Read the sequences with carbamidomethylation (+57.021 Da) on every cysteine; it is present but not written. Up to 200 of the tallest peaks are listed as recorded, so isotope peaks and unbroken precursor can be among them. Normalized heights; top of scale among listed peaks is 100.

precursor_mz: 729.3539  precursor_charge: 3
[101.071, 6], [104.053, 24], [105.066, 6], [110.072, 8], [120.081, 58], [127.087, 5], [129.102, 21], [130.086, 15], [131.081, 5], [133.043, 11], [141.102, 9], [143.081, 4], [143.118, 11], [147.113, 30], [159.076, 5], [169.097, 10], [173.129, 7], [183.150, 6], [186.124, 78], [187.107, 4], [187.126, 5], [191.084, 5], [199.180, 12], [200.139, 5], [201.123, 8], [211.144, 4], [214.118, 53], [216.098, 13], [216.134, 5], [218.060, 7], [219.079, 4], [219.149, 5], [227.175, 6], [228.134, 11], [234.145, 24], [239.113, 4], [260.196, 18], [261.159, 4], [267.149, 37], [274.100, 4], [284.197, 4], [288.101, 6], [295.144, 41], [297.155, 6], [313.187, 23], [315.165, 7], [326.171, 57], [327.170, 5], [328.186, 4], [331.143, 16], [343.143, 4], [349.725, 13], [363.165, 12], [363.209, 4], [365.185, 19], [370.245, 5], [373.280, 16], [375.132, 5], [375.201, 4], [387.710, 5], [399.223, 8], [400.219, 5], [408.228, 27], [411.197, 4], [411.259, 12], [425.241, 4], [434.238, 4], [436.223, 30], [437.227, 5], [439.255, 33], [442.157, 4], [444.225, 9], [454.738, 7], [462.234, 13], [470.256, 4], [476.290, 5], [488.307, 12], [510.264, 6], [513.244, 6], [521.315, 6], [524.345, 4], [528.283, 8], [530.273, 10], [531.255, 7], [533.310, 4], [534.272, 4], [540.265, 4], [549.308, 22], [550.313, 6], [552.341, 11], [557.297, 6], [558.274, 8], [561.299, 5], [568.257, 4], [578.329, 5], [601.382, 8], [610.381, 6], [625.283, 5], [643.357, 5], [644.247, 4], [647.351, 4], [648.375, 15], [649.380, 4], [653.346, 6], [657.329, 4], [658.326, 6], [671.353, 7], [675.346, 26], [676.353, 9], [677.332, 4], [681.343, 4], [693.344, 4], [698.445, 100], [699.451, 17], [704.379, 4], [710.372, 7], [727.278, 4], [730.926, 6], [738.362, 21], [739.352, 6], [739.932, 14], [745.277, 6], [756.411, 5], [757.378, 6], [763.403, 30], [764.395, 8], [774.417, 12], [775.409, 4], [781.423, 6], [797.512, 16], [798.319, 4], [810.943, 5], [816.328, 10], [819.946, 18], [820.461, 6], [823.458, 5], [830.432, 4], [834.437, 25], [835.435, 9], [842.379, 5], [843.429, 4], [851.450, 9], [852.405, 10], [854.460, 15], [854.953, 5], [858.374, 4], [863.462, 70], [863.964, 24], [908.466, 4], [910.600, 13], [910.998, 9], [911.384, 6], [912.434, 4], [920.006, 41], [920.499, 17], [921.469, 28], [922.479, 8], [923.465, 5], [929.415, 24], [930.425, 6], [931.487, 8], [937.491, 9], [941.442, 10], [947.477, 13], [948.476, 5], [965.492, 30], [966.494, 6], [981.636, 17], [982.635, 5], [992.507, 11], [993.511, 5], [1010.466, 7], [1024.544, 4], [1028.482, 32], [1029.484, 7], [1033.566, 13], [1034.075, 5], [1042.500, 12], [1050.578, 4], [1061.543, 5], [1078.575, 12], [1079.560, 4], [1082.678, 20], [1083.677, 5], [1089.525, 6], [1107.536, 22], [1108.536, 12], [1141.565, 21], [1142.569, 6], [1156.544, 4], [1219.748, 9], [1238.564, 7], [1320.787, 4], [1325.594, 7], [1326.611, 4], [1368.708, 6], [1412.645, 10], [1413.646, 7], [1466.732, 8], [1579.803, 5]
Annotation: 147.113 [y1+] | 234.145 [y2+] | 365.185 [y3+] | 436.223 [y4+] | 549.308 [y5+] | 648.375 [y6+] | 763.403 [y7+] | 834.437 [y8+] | 921.469 [y9+] | 992.507 [y10+] | 1107.536 [y11+] | 1412.645 [y14+] | 214.118 [b2+] | 313.187 [b3+] | 400.219 [b4+] | 528.283 [b5+] | 675.346 [b6+] | 774.417 [b7+] | 129.102 [y1-H2O+] | 130.086 [y1-NH3+] | 216.134 [y2-H2O+] | 1089.525 [y11-H2O+] | 510.264 [b5-H2O+] | 657.329 [b6-H2O+] | 756.411 [b7-H2O+] | 843.429 [b8-H2O+] | 186.124 [a2+] | 647.351 [a6+] | 284.197 [int(VLA)] | 297.155 [int(VSQ-H2O)] | 315.165 [int(VSQ)] | 328.186 [int(DVL)] | 363.165 [int(SQF)] | 375.201 [int(QFV)] | 399.223 [int(ADVL)] | 462.234 [int(VSQF)] | 101.071 [immonium Q] | 104.053 [immonium M] | 120.081 [immonium F] | 187.126 [a2+ M+1] | 437.227 [y4+ M+1] | 550.313 [y5+ M+1] | 649.380 [y6+ M+1] | 676.353 [b6+ M+1] | 835.435 [y8+ M+1] | 922.479 [y9+ M+1] | 993.511 [y10+ M+1] | 1108.536 [y11+ M+1] | 1413.646 [y14+ M+1]
Proposed peptides: {"NVVSQFVSSMS[Formyl]ASADVLAMSK": "90%"}
Mods: formylation on S11; Chemical formula: C92H152N24O33S2; Calculated mass: 2185.0395 Da; Precursor mass error: +0.2 ppm; Cleavages seen: 17 of 20; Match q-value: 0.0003; From protein: Cytochrome b-c1 complex subunit Rieske, mitochondrial (Uqcrfs1, Q9CR68); Protein positions: 131-151; Precursor neutral mass: 2185.040 Da; Residues the ladder does not order: N1-V2, S8-M10

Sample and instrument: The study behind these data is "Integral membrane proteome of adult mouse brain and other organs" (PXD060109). The material is from Mus musculus. Conditions of this sample: genotype: wild type; material: heart; extract: integral membrane fraction (carbonate-extracted); time: adult. Enzyme: trypsin.